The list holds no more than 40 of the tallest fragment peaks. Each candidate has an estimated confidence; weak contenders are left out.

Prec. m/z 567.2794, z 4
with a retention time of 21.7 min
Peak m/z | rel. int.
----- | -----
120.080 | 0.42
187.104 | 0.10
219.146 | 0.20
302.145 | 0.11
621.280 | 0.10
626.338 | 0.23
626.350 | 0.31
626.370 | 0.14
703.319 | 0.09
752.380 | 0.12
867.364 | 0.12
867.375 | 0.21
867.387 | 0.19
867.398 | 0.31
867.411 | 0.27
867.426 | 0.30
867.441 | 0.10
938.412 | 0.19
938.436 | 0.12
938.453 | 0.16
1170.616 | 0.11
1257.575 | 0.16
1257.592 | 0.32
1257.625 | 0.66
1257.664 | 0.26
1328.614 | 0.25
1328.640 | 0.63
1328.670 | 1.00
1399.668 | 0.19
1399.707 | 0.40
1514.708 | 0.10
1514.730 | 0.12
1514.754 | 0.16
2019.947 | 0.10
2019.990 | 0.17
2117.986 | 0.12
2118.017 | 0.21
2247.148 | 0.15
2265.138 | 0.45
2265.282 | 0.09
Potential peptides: {"FVRFDSDAASQRMEPRAPW": 0.90}
Error: +6.0 ppm
Explained intensity: 39%
Bonds covered: 8 of 18
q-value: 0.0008
Protein: HLA class I histocompatibility antigen, A alpha chain (HLA-A, P04439)
Position in protein: 57-75
Taxon: Homo sapiens
Measured neutral mass: 2265.088 Da
Order not shown by the fragments: F1-V2, R3-S6, Q11-E14, P15-A17, P18-W19
Explained peaks: Imm-F at 120.08, a2 at 219.15, y2 at 302.15, y5 at 626.34, b6 at 752.38, b7 at 867.40, b8 at 938.44, b16-18(2+) at 938.45, y9 at 1170.62, y10 at 1257.63, y11 at 1328.64, y12 at 1399.71, y13 at 1514.71, y17 at 2019.95

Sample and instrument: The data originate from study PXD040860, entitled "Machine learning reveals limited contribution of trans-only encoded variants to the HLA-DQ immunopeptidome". Sampled organism(s): Homo sapiens. Experimental condition: run type: fraction series; strain: IHW09075; material: HLA-homozygous B lymphoblastoid cells; medium: RPMI with 15% fetal bovine serum and sodium pyruvate; extract: HLA-DQ-bound peptides (SPVL3 antibody affinity eluate); fraction: RP-HPLC fraction 22. No protease digestion was performed before the peptides were measured. Tandem mass spectra were obtained on TripleTOF 5600.